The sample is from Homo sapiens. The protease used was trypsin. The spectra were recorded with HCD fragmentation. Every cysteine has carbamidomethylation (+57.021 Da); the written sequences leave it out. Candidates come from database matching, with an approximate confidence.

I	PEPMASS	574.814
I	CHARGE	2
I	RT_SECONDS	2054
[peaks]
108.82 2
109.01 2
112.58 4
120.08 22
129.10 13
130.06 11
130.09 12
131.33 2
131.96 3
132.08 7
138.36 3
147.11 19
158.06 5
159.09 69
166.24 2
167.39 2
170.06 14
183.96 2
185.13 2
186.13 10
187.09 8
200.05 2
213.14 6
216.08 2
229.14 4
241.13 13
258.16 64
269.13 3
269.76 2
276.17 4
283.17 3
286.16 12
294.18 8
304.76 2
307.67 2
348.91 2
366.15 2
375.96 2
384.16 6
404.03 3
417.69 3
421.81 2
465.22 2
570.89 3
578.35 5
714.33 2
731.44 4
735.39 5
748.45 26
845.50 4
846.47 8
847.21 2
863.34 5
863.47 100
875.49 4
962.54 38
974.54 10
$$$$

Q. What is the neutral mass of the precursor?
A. Neutral mass = 2 × (m/z − 1.00728) = 1147.613 Da.

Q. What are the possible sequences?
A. WVDGIRQFK
Est. probability: 0.99
Alternative assignments: none found

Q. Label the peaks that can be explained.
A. y7 = 863.47 | imm. W = 159.09 | a2 = 258.16 | y8 = 962.54 | y6 = 748.45 | imm. F = 120.08 | y1 = 147.11 | y1-H2O = 129.10 | b2 = 286.16 | y1-NH3 = 130.09 | y2 = 294.18 | y2-H2O = 276.17

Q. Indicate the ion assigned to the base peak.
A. m/z 863.47 is due to y7, that is, the last 7 residues (DGIRQFK), charge 1+.

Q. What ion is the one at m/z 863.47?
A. m/z 863.47 is identified as y7, representing the last 7 residues (DGIRQFK), charge 1+.

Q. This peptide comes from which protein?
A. Serine hydrolase BPHL (BPHL, Q86WA6), residues 209 to 217.

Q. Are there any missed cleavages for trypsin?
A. Uncut after R6; total 1.